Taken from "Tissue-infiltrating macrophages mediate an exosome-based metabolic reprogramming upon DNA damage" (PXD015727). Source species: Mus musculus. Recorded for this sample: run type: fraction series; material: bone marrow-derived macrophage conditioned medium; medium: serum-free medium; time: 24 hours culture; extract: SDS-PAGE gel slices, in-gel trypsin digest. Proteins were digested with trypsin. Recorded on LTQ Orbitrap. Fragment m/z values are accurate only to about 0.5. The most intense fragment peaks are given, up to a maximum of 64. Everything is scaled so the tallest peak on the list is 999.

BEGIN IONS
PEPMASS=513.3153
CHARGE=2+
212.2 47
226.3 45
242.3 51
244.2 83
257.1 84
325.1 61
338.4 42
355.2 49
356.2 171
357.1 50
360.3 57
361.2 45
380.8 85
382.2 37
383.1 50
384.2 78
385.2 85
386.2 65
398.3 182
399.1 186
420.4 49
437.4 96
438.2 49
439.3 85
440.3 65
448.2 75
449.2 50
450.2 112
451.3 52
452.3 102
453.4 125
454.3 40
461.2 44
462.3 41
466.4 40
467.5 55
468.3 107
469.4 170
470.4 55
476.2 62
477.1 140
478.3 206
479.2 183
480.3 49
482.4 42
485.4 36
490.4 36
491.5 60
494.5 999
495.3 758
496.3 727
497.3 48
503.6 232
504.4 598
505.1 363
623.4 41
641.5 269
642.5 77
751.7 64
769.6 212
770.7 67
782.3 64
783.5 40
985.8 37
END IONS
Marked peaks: 244.2 y2, 641.5 y7, 769.6 y8, 257.1 b2, 385.2 b3, 482.4 b4, 398.3 y4-H2O, 623.4 y7-H2O, 504.4 parent-H2O++, 642.5 y7 iso1, 770.7 y8 iso1
First choice: (+57.02)-AKKPAGATPK
Confidence: medium, 80%